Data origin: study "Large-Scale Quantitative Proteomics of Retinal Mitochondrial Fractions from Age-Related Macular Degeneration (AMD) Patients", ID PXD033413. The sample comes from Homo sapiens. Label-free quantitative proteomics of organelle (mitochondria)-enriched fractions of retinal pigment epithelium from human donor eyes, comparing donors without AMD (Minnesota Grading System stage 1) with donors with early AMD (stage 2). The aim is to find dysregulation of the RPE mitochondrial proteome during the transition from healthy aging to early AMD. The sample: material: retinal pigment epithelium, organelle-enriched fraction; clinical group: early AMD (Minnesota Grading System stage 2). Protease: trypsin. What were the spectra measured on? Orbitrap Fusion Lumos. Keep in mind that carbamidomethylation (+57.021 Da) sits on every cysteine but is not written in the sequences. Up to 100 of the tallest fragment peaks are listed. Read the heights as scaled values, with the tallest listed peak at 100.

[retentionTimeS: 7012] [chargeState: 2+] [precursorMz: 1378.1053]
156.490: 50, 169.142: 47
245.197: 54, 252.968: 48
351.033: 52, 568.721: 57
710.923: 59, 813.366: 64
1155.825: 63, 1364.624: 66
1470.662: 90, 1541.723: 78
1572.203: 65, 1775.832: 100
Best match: MVEYEEAQAYADDNSLLFMETSAK, probability 0.60; something else, probability 0.40
Peak assignments:
813.37: y7+
1470.66: y13+
1541.72: y14+
1775.83: y16+